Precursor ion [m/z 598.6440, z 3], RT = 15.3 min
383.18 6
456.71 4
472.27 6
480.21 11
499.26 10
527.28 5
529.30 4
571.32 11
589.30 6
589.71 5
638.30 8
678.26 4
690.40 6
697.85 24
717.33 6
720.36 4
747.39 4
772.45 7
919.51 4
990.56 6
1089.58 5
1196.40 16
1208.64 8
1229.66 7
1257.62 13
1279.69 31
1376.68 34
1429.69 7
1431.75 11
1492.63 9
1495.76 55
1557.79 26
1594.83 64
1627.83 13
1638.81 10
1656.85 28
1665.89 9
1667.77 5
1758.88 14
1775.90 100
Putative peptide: QAVTDAAM(ox)ATKTLEKVT
Conf.: very strong
Calculated mass: 1792.9241 Da | Cleavages seen: 9 of 16 | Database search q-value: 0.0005 | Species: Rattus norvegicus | Observed mass: 1792.910 Da
Ion assignments:
b4-NH3	383.18
int. KTLE	472.27
y14(3+)	499.26
y6	690.40
y13(2+)	697.85
y8	919.51
y9	990.56
y11	1208.64
y12	1279.69
y13-H2O	1376.68
b14-H2O	1429.69
y14-CH4SO	1431.75
y14	1495.76
b15-H2O	1557.79
y15	1594.83
b16-H2O	1656.85
y16	1665.89

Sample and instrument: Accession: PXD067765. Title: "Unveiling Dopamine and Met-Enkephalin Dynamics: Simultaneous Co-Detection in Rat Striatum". Sample species: Rattus norvegicus. The sample: material: striatal slice releasate; extract: C18 microbead capture. Digestion: none; peptides measured without protease treatment. Tandem mass spectra were obtained on timsTOF Pro 2.